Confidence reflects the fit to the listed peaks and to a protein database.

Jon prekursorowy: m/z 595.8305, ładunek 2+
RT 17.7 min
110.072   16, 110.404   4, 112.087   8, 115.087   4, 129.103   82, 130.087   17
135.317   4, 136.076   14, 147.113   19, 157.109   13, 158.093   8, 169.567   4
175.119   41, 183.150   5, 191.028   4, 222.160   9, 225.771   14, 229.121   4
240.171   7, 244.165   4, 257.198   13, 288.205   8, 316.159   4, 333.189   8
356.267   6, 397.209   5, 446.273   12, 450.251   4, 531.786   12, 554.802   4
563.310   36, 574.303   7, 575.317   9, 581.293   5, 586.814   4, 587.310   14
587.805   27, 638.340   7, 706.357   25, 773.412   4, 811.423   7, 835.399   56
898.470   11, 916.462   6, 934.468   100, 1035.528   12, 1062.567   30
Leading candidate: KKVEMELGTR
Confidence: very strong
Also possible: nothing close
PTMs: none
Error: -2.1 ppm
Explained intensity: 52%
Bonds covered: 8 of 9
Neutral mass: 1189.646 Da
Residues the ladder does not order: G8-T9
Peak assignments:
m/z 934.468: y8
m/z 835.399: y7
m/z 175.119: y1
m/z 1062.567: y9
m/z 706.357: y6
m/z 257.198: b2
m/z 157.109: y1-H2O
m/z 446.273: y4
m/z 531.786: y9++
m/z 898.470: b8-NH3
m/z 575.317: y5
m/z 112.087: imm. R-NH3
m/z 333.189: y3
m/z 158.093: y1-NH3
m/z 240.171: b2-NH3
m/z 356.267: b3
m/z 916.462: y8-H2O
m/z 316.159: y3-NH3
m/z 229.121: VE internal

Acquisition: Protein cleavage by trypsin. Fragmentation method: HCD.